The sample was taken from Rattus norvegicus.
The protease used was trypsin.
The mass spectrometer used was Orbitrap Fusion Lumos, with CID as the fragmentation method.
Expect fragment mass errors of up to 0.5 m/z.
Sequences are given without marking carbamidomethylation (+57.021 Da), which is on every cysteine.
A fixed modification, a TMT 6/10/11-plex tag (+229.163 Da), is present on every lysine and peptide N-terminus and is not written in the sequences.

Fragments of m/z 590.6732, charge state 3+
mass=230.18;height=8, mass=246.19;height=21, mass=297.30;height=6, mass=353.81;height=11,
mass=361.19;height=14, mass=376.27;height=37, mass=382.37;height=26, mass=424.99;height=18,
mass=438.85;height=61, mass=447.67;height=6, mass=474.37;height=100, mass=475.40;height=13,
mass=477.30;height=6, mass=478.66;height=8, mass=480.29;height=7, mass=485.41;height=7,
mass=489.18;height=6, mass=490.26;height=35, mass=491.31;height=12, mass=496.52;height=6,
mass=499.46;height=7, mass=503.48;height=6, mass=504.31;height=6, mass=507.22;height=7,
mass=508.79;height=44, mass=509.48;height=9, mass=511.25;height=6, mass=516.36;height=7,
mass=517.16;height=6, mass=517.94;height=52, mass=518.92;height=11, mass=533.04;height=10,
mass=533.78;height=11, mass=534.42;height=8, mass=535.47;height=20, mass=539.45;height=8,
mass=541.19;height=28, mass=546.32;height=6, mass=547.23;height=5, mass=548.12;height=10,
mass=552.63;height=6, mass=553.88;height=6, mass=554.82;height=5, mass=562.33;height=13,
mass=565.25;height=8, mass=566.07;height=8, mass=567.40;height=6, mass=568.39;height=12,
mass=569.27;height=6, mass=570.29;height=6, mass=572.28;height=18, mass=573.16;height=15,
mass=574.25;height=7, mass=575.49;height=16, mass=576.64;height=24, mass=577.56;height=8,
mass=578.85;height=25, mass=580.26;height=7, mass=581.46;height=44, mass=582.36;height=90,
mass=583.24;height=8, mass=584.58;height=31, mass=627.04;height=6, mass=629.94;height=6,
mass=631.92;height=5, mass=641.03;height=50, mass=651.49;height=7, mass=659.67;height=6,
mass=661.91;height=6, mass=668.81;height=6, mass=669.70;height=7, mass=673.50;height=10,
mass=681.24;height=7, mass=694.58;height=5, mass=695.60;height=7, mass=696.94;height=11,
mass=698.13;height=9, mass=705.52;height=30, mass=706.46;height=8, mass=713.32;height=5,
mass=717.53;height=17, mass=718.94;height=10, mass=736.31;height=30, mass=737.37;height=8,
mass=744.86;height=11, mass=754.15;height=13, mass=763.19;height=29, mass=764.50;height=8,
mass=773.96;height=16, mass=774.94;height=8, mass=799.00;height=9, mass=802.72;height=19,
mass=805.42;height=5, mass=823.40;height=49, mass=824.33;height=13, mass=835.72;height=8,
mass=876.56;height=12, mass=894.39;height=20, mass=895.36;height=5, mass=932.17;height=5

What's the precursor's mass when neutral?
1768.998 Da, the result of (m/z minus 1.00728) times 3.

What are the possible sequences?
HLLLGLASFVEDAR, 99%

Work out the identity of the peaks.
mz,ion
246.19,y2
361.19,y3
490.26,y4
736.31,y6
823.40,y7
894.39,y8
447.67,y8++
504.31,y9++
533.04,y10++
480.29,b2
353.81,b4++
382.37,b5++
876.56,b6
474.37,b7++
517.94,b8++
641.03,b10++
705.52,b11++
763.19,b12++
572.28,y5-NH3
508.79,b8-H2O++
582.36,b9-H2O++
438.85,b6++ or y8-H2O++
584.58,parent-H2O+++
491.31,y4 13C
737.37,y6 13C
824.33,y7 13C
895.36,y8 13C

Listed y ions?
y2, y3, y4, y6, y7, y8, y9 and y10.